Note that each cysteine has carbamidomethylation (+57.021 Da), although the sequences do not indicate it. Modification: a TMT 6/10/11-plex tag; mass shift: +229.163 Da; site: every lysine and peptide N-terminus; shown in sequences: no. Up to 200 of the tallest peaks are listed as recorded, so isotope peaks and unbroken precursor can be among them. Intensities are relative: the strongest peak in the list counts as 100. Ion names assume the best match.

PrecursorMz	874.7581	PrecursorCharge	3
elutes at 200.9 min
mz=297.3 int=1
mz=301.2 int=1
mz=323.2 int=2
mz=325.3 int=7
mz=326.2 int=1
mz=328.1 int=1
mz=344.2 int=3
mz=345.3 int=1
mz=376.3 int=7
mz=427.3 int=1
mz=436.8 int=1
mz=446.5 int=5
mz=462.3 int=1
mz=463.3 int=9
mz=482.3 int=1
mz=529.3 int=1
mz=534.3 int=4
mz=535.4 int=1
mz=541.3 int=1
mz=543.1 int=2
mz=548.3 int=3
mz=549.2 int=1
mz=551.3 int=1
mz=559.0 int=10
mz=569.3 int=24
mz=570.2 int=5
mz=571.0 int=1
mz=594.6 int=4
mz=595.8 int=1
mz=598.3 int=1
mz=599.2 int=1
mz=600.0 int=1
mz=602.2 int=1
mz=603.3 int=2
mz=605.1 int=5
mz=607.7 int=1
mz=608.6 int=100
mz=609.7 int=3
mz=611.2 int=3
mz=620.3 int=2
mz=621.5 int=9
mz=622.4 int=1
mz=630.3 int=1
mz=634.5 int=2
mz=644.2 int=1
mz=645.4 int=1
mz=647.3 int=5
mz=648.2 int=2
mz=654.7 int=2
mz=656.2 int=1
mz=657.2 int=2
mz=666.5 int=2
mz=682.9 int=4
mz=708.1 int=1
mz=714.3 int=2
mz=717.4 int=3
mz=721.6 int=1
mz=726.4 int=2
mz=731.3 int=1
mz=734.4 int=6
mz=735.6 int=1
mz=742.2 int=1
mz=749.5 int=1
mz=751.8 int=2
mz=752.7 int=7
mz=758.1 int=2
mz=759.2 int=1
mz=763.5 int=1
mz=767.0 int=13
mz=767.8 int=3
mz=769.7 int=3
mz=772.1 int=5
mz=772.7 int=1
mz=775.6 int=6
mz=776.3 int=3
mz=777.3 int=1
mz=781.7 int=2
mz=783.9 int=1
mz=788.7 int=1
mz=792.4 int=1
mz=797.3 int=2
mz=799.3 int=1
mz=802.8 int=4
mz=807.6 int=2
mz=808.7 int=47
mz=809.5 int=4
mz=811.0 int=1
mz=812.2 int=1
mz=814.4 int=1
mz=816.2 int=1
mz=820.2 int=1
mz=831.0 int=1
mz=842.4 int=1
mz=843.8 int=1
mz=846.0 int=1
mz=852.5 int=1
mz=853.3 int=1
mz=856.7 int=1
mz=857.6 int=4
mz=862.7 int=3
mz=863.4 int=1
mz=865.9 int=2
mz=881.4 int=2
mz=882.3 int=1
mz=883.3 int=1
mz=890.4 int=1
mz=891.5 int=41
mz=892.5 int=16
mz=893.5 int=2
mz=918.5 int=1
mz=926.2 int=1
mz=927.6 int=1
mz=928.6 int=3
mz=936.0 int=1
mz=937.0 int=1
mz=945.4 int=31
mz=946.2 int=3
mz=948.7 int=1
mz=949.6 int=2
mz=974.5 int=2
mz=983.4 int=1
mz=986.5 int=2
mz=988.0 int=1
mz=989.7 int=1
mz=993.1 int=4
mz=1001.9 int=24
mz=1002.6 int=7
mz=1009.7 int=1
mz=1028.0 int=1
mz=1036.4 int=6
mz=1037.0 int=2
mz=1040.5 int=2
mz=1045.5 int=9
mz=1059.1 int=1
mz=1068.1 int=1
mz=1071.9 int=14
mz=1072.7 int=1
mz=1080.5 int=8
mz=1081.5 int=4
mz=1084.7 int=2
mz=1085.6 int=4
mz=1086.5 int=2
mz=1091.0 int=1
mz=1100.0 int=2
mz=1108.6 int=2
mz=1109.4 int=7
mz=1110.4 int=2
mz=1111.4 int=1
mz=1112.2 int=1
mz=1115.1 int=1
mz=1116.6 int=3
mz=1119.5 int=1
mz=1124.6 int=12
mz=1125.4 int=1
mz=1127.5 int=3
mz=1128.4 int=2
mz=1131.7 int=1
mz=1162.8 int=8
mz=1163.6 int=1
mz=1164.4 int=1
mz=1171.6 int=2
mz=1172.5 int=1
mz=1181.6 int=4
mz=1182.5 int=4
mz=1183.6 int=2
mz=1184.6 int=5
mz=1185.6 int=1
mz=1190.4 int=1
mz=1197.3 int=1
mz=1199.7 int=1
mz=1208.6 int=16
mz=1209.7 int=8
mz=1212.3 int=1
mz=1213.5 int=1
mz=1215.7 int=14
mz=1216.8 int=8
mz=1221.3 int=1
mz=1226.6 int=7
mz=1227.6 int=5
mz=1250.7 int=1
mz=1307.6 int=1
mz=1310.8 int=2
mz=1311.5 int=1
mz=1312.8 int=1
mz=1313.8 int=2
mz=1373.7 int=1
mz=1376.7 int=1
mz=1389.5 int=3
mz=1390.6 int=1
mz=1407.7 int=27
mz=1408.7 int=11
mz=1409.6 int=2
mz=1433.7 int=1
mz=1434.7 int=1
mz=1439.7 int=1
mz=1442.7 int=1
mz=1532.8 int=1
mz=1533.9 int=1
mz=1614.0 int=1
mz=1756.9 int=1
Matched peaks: 344.2 is b1, 559.0 is b8(2+), 569.3 is b3, 570.2 is b3 isotope, 608.6 is b9(2+), 611.2 is y6, 772.1 is b12(2+), 891.5 is b6, 892.5 is b6 isotope, 1080.5 is y10, 1081.5 is y10 isotope, 1116.6 is b8, 1162.8 is b20-H2O(2+), 1171.6 is b20(2+), 1181.6 is y11, 1182.5 is y11 isotope, 1215.7 is b9, 1216.8 is b9 isotope, 1407.7 is y13, 1408.7 is y13 isotope
Likeliest peptide: NPQPPQPQVPETPWADEGGSVY
Probability: 90%
Other candidates: none in contention
Modified residues: only the fixed ones
Molecular formula: C115[13C]4H173N28[15N]O38
Theoretical neutral mass: 2621.2601 Da
Bond coverage: 9 of 21
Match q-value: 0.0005
Protein match: Protein disulfide-isomerase A5 (Pdia5, Q5I0H9)
Position in protein: 256-277
Species: Rattus norvegicus
Peptide ends: one end was not made by the enzyme
Residues whose order the peaks leave open: P2-Q3, P4-Q6, P7-Q8, P10-E11, P13-D16, E17-S20, V21-Y22

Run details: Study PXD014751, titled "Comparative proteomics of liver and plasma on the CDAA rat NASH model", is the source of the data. Species of origin: Rattus norvegicus. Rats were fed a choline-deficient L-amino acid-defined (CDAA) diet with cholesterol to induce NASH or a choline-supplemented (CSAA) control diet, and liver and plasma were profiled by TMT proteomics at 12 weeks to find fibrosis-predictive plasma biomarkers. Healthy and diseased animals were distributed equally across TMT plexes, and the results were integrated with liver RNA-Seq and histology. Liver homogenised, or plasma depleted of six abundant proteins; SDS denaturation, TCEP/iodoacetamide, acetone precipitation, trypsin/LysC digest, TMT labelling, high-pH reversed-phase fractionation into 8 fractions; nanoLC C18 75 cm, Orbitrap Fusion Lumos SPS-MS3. Sample conditions: strain: Han Wistar (RjHan:WI); time: 12 weeks on diet; diet: CDAA and CSAA animals mixed in one TMT plex. The digest was prepared with trypsin. Fragmentation by CID; spectra measured on Orbitrap Fusion Lumos. Fragment tolerance: 0.5 m/z.